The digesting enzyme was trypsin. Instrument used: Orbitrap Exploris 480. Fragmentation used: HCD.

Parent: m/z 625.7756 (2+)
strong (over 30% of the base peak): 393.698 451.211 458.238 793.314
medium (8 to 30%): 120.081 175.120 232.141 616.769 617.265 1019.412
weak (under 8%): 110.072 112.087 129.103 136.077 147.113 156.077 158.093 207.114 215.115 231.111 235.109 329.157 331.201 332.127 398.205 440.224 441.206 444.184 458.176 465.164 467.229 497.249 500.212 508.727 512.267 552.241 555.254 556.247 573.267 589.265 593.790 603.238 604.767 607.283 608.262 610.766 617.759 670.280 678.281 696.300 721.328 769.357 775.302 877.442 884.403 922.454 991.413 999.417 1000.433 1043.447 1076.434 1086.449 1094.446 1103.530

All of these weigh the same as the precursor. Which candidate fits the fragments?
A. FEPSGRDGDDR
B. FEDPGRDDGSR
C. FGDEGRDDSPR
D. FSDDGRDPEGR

(D)
b and y ions matched: 3 for A, 3 for B, 4 for C and 14 for D.

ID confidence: 99%
Peak assignments:
y4 458.238
b7 793.314
y7^2 393.698
y8^2 451.211
y2 232.141
b9 1019.412
imm. F 120.081
precursor-17^2 617.265
precursor-18^2 616.769
y1 175.120
y10-17 1086.449
y9-17 999.417
a2 207.114
internal-DGR 329.157
internal-DDGR 444.184
b10 1076.434
y5 573.267
a9 991.413
y5-18 555.254
y9^2 508.727
y7-17 769.357
b2 235.109
b6 678.281
y4-17 441.206
y4-18 440.224
imm. R-17 112.087
y10^2 552.241
b7-18 775.302
y1-17 158.093
y2-17 215.115
b3-18 332.127
b4 465.164
y9-17^2 500.212